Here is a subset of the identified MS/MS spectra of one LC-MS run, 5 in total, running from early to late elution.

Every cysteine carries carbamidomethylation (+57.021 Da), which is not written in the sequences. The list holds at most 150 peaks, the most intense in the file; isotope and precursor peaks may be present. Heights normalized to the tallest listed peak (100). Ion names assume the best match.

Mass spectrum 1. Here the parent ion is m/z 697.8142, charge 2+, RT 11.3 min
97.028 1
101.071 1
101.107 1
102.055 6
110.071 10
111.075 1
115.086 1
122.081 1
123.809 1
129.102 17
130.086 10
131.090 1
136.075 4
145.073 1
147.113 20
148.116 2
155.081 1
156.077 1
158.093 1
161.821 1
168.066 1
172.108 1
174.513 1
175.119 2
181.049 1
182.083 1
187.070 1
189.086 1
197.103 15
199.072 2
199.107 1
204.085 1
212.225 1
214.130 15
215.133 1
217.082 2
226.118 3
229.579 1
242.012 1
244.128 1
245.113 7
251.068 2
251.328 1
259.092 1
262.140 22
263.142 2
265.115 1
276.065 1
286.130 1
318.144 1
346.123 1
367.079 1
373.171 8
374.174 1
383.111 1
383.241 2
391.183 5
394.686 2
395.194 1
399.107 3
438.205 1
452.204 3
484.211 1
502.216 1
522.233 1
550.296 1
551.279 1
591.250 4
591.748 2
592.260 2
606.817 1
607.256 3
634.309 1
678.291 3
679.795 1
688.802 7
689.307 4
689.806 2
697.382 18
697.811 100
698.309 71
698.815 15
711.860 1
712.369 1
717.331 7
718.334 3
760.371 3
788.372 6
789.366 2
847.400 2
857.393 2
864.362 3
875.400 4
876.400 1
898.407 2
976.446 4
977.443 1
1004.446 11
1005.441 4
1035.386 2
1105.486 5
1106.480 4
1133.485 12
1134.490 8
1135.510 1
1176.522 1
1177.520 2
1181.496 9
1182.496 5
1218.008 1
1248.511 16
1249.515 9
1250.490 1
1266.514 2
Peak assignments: 147.113: y1, 262.140: y2, 391.183: y3, 607.256: y5, 678.291: y6, 864.362: y8, 1181.496: y11, 591.250: y11^2, 214.130: b2, 717.331: b7, 788.372: b8, 394.686: b8^2, 875.400: b9, 438.205: b9^2, 1004.446: b10, 1133.485: b11, 1248.511: b12, 129.102: y1-H2O, 130.086: y1-NH3, 244.128: y2-H2O, 245.113: y2-NH3, 373.171: y3-H2O, 502.216: y4-H2O, 197.103: b2-NH3, 857.393: b9-H2O, 760.371: a8, 847.400: a9, 976.446: a10, 1105.486: a11, 688.802: precursor-H2O^2, 697.811: precursor^2, 155.081: int PG, 187.070: int GE, 189.086: int SE-CO, 199.072: int SE-H2O, 217.082: int SE, 259.092: int EE, 318.144: int PGY, 346.123: int SEE, 101.107: imm K, 102.055: imm E, 136.075: imm Y, 131.090: y1-NH3 isotope, 148.116: y1 isotope, 215.133: b2 isotope, 263.142: y2 isotope, 374.174: y3-H2O isotope, 591.748: y11^2 isotope, 689.307: precursor-H2O^2 isotope, 689.806: precursor-H2O^2 2nd isotope, 698.309: precursor^2 isotope, 698.815: precursor^2 2nd isotope, 718.334: b7 isotope, 876.400: b9 isotope, 977.443: a10 isotope, 1005.441: b10 isotope, 1134.490: b11 isotope, 1182.496: y11 isotope, 1249.515: b12 isotope
Candidates:
  GRPGYGEASEEDK [near certain, 99%]

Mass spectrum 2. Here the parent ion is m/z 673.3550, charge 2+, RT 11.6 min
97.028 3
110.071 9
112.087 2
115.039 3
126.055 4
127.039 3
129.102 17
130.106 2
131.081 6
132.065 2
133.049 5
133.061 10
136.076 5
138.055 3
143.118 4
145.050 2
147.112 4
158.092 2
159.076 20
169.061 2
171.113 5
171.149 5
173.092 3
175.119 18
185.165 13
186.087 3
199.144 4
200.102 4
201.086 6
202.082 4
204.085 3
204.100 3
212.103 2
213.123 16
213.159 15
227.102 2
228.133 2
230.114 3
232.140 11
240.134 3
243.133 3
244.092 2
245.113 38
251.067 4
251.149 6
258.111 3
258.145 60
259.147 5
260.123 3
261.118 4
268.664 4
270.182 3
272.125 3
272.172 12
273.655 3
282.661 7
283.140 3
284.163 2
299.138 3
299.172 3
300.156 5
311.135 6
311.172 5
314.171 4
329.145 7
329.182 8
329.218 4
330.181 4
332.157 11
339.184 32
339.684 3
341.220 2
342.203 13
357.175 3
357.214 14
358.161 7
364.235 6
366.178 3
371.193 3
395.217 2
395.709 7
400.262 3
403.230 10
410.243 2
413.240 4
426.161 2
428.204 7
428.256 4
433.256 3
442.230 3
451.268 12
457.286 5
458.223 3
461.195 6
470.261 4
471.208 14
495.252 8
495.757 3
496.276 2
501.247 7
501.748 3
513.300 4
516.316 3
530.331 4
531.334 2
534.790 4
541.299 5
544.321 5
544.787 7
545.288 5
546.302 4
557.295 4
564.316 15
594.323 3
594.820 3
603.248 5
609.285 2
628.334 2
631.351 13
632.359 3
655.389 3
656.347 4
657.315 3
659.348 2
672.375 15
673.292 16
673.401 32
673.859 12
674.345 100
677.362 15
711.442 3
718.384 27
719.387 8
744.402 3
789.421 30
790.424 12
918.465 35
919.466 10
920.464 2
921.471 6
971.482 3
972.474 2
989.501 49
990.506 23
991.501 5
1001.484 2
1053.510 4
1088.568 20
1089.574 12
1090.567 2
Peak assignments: 175.119: y1, 272.172: y2, 457.286: y4, 544.321: y5, 631.351: y6, 718.384: y7, 789.421: y8, 395.217: y8^2, 918.465: y9, 989.501: y10, 495.252: y10^2, 1088.568: y11, 544.787: y11^2, 594.323: y12^2, 159.076: b2, 258.145: b3, 357.214: b4, 557.295: b6, 628.334: b7, 158.092: y1-NH3, 971.482: y10-H2O, 240.134: b3-H2O, 410.243: b5-H2O, 131.081: a2, 329.218: a4, 270.182: int AVV, 272.125: int AEA, 300.156: int VAE, 341.220: int AVVA, 371.193: int VAEA, 112.087: imm R-NH3, 259.147: b3 isotope, 495.757: y10^2 isotope, 545.288: y11^2 isotope, 594.820: y12^2 isotope, 632.359: y6 isotope, 719.387: y7 isotope, 790.424: y8 isotope, 919.466: y9 isotope, 920.464: y9 2nd isotope, 990.506: y10 isotope, 991.501: y10 2nd isotope, 1089.574: y11 isotope
Candidates:
  SAVVAEASSSGKPR [near certain, 99%]

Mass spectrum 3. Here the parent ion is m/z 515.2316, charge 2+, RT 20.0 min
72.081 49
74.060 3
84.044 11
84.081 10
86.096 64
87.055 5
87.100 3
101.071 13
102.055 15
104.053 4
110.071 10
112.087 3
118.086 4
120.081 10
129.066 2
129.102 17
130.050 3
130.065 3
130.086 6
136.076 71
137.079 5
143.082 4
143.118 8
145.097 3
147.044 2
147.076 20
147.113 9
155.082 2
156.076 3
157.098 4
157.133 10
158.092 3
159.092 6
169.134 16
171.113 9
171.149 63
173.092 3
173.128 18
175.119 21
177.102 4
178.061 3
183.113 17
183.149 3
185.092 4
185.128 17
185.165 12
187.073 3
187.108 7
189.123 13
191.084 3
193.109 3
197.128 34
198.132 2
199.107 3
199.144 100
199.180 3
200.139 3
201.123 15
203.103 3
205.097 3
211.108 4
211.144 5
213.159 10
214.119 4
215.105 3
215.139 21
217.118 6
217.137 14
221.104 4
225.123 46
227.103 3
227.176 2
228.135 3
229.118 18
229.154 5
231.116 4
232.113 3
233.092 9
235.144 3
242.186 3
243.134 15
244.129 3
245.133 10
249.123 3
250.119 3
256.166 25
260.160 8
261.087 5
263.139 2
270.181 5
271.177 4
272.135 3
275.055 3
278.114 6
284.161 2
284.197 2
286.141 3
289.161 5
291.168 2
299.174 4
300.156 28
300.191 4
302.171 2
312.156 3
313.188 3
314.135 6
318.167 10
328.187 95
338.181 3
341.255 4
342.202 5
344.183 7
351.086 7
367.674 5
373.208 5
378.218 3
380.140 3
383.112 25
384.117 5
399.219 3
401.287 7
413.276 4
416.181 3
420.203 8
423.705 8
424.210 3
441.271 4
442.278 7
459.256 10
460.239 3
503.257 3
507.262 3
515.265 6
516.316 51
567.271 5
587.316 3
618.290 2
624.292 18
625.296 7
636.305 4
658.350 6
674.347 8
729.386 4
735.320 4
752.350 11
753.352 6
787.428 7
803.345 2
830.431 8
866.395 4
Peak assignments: 175.119: y1, 289.161: y2, 420.203: y3, 567.271: y4, 624.292: y5, 752.350: y6, 866.395: y7, 278.114: b2, 158.092: y1-NH3, 272.135: y2-NH3, 735.320: y6-NH3, 261.087: b2-NH3, 250.119: a2, 84.044: imm Q-NH3, 87.055: imm N, 101.071: imm Q, 104.053: imm M, 112.087: imm R-NH3, 120.081: imm F, 136.076: imm Y, 137.079: imm Y isotope, 625.296: y5 isotope, 753.352: y6 isotope
Candidates:
  YNQGFMNR [very likely, 90%]

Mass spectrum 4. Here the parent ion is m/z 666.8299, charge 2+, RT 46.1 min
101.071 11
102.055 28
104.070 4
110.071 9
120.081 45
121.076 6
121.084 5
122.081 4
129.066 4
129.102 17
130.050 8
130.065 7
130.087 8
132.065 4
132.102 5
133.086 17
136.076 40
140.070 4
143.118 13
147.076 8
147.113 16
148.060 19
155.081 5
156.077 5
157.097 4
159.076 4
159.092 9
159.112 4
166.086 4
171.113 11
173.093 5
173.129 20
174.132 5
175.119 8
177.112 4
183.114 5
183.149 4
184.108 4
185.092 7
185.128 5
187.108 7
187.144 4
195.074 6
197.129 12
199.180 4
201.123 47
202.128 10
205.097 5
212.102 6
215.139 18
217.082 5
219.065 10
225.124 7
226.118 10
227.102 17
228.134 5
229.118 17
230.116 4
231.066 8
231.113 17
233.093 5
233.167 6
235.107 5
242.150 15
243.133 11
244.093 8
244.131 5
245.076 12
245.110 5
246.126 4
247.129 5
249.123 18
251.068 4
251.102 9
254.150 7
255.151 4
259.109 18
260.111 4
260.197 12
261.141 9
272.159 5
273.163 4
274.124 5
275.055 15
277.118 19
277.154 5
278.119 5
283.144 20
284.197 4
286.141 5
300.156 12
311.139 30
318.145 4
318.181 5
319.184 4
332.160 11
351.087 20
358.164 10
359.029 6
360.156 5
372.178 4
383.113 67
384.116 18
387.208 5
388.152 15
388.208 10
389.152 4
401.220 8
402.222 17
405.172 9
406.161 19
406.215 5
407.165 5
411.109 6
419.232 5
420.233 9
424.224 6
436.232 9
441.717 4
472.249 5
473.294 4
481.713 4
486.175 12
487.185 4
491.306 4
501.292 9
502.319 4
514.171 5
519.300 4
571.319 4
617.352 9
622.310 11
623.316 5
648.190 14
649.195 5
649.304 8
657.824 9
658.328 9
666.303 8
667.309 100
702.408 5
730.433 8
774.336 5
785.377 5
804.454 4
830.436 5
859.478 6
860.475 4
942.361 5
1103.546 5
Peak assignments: 147.113: y1, 260.197: y2, 502.319: y4, 617.352: y5, 730.433: y6, 859.478: y7, 1103.546: y9, 230.116: b2, 129.102: y1-H2O, 130.087: y1-NH3, 212.102: b2-H2O, 942.361: b8-H2O, 101.071: a1, 657.824: precursor-H2O^2, 102.055: imm E, 658.328: precursor-H2O^2 isotope, 860.475: y7 isotope
Candidates:
  QTDEEIDEIIK [very likely, 90%]

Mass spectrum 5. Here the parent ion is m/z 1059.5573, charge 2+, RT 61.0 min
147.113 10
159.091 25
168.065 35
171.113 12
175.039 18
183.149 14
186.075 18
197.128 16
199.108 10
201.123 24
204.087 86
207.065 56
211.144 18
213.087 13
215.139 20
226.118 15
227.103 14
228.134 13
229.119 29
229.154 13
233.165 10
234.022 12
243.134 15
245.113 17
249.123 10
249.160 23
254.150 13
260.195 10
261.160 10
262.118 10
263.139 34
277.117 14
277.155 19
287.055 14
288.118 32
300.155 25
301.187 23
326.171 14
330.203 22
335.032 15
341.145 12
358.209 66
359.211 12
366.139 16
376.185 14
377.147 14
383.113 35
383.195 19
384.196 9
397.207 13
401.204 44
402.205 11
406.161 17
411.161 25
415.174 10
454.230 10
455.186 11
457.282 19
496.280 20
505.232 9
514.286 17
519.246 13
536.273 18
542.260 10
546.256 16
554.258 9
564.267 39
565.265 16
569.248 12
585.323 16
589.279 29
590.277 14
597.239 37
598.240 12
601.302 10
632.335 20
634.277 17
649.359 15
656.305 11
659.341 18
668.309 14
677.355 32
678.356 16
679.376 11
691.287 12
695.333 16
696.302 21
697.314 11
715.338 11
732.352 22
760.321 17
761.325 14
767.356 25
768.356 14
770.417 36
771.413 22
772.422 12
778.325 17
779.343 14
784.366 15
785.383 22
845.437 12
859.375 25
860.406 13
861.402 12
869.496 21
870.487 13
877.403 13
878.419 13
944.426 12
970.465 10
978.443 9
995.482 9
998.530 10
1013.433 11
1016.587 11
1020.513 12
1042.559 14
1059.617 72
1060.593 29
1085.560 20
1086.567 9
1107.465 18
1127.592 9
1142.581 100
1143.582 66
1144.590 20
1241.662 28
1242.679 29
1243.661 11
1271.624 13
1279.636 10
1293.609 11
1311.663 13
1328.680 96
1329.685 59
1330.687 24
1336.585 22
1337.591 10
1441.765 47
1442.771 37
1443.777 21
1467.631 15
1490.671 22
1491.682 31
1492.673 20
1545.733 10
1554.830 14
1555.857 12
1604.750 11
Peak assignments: 147.113: y1, 301.187: y3, 358.209: y4, 457.282: y5, 770.417: y8, 998.530: y10, 1085.560: y11, 1142.581: y12, 1328.680: y14, 1441.765: y15, 277.155: b2, 564.267: b5, 677.355: b6, 1311.663: y14-NH3, 546.256: b5-H2O, 659.341: b6-H2O, 249.160: a2, 536.273: a5, 649.359: a6, 254.150: int VGP, 288.118: int TGE, 300.155: int GEI, 401.204: int LTGE, 359.211: y4 isotope, 402.205: int LTGE isotope, 565.265: b5 isotope, 678.356: b6 isotope, 1086.567: y11 isotope, 1143.582: y12 isotope, 1144.590: y12 2nd isotope, 1329.685: y14 isotope, 1330.687: y14 2nd isotope, 1442.771: y15 isotope, 1443.777: y15 2nd isotope
Candidates:
  YLTGEIISVGSEVGQQVGPGK [near certain, 99%]
Apparently also in the isolation window: FNDEFMTQYDNNFGYSK (2+, m/z 1060.44): 262.118: b2, 377.147: b3, 397.207: y3, 454.230: y4, 601.302: y5, 715.338: y6, 1336.585: y11, 1467.631: y12

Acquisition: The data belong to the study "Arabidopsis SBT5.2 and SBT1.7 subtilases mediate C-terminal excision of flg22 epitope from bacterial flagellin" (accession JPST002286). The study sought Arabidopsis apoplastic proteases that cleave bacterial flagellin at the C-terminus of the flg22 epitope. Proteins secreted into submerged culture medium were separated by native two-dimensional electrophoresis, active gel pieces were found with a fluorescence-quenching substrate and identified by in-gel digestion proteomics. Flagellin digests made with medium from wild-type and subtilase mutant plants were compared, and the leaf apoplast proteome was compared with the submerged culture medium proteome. Proteolysis: trypsin. Tandem mass spectra were obtained on Q Exactive by means of HCD fragmentation.